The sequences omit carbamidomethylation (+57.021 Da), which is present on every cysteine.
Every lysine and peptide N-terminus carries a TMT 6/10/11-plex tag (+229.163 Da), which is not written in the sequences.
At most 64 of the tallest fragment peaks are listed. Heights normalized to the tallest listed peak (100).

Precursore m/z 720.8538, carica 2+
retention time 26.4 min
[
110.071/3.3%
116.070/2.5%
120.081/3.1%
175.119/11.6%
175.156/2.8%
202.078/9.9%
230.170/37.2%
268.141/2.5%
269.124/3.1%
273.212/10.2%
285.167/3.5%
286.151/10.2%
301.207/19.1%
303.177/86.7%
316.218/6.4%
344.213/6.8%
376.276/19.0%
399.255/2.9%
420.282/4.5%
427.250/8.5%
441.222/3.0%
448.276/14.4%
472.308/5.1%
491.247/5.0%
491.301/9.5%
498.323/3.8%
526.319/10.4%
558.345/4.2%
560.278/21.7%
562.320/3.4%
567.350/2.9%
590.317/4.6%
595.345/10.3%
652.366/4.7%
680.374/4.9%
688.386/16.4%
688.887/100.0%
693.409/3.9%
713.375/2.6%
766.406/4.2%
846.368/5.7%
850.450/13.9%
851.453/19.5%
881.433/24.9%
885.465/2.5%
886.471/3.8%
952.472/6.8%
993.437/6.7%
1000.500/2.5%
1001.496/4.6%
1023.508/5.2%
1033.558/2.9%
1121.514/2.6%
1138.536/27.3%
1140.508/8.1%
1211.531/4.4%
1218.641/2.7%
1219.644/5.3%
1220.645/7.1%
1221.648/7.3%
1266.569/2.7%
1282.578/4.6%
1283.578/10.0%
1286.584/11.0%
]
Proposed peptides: {"AFFGNDAADQR": "firm, 99%"}
Modifications: only the fixed ones
Calculated mass: 1439.6996 Da
Precursor mass error: -4.6 ppm
Share of listed intensity explained: 49%
Backbone bonds with an ion: 10 of 10
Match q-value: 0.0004
Observed mass: 1439.693 Da
Matched peaks:
imm. F 120.081
y(1) 175.119
intact tag 230.170
a(1) 273.212
y(2)-H2O 285.167
y(2)-NH3 286.151
b(1) 301.207
y(2) 303.177
a(2) 420.282
b(2) 448.276
y(5) 560.278
a(3) 567.350
b(3) 595.345
b(4) 652.366
b(5) 766.406
y(8) 846.368
b(6) 881.433
b(7) 952.472
y(9) 993.437
b(8) 1023.508
b(9)-NH3 1121.514
b(9) 1138.536
y(10) 1140.508

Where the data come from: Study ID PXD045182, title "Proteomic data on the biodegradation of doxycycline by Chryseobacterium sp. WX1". Material from Chryseobacterium sp. P567 was analysed. Sample details: strain: WX1; material: cells; time: 24 h; medium: doxycycline degradation medium. The digestion used trypsin. Mass spectrometer Orbitrap Exploris 480, fragmentation HCD.